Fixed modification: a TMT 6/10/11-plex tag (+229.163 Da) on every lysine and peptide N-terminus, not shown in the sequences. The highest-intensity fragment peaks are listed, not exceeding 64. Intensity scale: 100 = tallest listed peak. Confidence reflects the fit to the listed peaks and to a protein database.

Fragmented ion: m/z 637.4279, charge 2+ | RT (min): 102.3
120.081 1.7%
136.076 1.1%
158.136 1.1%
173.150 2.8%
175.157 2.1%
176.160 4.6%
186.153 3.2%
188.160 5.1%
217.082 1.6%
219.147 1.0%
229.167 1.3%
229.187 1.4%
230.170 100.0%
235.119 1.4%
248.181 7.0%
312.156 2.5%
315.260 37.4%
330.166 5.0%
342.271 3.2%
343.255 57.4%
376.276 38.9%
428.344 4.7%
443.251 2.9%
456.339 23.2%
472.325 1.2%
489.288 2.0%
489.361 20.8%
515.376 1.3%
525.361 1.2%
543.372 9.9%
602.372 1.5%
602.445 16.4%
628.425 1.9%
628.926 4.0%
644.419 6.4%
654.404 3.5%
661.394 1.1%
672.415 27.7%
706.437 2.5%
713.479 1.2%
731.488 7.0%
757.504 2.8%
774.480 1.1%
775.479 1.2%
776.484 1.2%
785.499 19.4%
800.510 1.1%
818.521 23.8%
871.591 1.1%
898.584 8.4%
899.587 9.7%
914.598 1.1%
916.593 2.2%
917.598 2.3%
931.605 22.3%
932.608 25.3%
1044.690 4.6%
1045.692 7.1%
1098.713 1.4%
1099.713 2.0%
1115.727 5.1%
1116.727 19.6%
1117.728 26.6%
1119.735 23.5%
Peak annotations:
y1 376.276
y2 489.361
y3 602.445
y4 731.488
y5 818.521
y6 931.605
b1 343.255
b2 456.339
b3 543.372
b4 672.415
b5 785.499
b6 898.584
y4-H2O 713.479
y5-H2O 800.510
b3-H2O 525.361
b4-H2O 654.404
a1 315.260
a2 428.344
a3 515.376
a4 644.419
a5 757.504
precursor-H2O²⁺ 628.425
internal SE 217.082
internal ISE-H2O 312.156
internal ISE 330.166
internal ISEL 443.251
cleaved tag 230.170
y6 M+1 932.608
Candidate peptides: {"IISELLK": "85%", "IISEIIK": "15%"}
I/L variants: identical fragment masses.
Modified residues: only the fixed ones
Formula: C54[13C]8H110N10[15N]2O15
Mass error: -0.8 ppm
Explained intensity: 75%
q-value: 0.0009
Order not shown by the fragments: none

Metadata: The origin of the sample is Drosophila melanogaster. Recorded for this sample: run type: fraction series; strain: w1118; material: thorax (skeletal muscle), male; mixed conditions: age 1 week and 8 weeks; fraction: 11. Enzyme used for proteolysis: trypsin. Instrument: Orbitrap Fusion; fragmentation: HCD.